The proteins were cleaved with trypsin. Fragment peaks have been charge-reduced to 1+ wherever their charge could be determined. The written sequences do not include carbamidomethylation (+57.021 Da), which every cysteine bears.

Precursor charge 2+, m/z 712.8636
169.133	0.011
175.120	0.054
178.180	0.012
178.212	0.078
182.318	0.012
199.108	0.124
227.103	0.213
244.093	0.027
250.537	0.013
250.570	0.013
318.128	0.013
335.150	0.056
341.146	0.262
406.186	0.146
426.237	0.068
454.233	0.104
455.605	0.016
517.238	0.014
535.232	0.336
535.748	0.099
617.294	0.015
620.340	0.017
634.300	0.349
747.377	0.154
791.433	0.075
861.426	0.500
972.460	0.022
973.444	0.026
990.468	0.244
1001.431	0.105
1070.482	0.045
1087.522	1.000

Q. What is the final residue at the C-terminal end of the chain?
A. R, arginine.

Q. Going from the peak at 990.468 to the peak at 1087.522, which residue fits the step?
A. For a gap of 97.054, the match is proline (P), with residue mass 97.053.

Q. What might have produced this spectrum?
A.
1. (-17.03)-QLLPENLVEACR (high)

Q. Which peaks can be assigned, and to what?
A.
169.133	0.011 ?
175.120	0.054 y1
178.180	0.012 ?
178.212	0.078 ?
182.318	0.012 ?
199.108	0.124 int PE-CO
227.103	0.213 int PE
244.093	0.027 int EN
250.537	0.013 ?
250.570	0.013 ?
318.128	0.013 y2-NH3
335.150	0.056 y2
341.146	0.262 int PEN
406.186	0.146 y3
426.237	0.068 ?
454.233	0.104 int LPEN
455.605	0.016 ?
517.238	0.014 ?
535.232	0.336 y4
535.748	0.099 y9-NH3(2+)
617.294	0.015 ?
620.340	0.017 ?
634.300	0.349 y5
747.377	0.154 y6
791.433	0.075 b7
861.426	0.500 y7
972.460	0.022 y8-H2O
973.444	0.026 y8-NH3
990.468	0.244 y8
1001.431	0.105 ?
1070.482	0.045 y9-NH3
1087.522	1.000 y9

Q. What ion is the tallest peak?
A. It is y9 at m/z 1087.522: the last 9 residues (PENLVEACR), charge 1+.

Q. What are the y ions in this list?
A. y1, y2, y3, y4, y5, y6, y7, y8 and y9.

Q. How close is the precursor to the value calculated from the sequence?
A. m/z (calc) = 712.8638; error = -0.2 ppm.